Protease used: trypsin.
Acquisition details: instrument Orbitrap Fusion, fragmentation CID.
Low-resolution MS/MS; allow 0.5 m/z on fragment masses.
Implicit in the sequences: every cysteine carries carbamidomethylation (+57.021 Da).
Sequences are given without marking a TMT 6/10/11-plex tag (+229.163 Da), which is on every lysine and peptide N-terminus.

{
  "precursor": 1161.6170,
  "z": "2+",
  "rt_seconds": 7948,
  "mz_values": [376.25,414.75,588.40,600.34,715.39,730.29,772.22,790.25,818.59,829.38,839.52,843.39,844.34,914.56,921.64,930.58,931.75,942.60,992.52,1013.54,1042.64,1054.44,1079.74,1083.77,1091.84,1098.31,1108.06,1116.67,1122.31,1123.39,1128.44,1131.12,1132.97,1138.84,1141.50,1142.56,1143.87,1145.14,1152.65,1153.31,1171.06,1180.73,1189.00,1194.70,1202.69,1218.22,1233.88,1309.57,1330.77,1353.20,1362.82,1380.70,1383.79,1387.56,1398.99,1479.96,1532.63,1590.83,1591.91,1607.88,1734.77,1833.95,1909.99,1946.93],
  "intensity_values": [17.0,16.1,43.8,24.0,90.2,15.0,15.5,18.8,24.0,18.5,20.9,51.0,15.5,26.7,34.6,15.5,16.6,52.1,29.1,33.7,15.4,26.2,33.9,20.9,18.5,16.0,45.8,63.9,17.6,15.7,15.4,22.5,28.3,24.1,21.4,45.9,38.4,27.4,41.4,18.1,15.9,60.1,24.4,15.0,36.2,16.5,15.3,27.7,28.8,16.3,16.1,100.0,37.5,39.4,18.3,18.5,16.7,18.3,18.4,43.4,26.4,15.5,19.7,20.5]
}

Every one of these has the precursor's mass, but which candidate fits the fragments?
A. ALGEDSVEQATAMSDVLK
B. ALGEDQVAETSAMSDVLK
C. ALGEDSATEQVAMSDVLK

Candidate B.

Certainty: 0.99
Assignments: y1 376.25; y3 588.40; b4 600.34; b5 715.39; b6 843.39; b6 M+1 844.34; a7 914.56; y6 921.64; b7 942.60; y7 992.52; b8 1013.54; y8 1079.74; b9 1142.56; precursor-H2O++ 1152.65; y9 1180.73; y10 1309.57; b11 1330.77; y11 1380.70; b13 1532.63; y13-NH3 1590.83; y13-NH3 M+1 1591.91; y13 1607.88; b15 1734.77; b16 1833.95; b17 1946.93